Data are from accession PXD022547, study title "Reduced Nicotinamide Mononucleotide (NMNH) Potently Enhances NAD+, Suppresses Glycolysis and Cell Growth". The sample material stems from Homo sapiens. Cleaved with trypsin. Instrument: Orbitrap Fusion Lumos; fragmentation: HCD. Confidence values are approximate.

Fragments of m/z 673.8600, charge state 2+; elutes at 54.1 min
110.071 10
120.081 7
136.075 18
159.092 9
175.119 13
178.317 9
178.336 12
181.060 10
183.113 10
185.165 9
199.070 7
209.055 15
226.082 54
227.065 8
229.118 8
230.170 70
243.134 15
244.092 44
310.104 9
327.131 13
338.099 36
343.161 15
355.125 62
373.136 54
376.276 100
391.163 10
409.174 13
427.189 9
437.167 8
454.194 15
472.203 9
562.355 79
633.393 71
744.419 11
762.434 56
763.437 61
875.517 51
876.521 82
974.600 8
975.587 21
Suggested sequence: ENEVLEAWK[+229.1629], 0.99
Monoisotopic mass: 1345.7081 Da; Error: -1.9 ppm; Bond coverage: 7 of 8; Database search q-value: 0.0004; Organism: Homo sapiens
Identified fragments:
m/z 376.28: y1+
m/z 562.36: y2+
m/z 633.39: y3+
m/z 230.17: intact tag
m/z 355.13: b3-H2O+
m/z 762.43: y4+
m/z 373.14: b3+
m/z 226.08: b2-H2O+
m/z 875.52: y5+
m/z 244.09: b2+
m/z 243.13: int. LE
m/z 343.16: int. NEV
m/z 454.19: b4-H2O+
m/z 744.42: y4-H2O+
m/z 159.09: immonium W
m/z 472.20: b4+
m/z 227.07: b2-NH3+
m/z 229.12: int. EV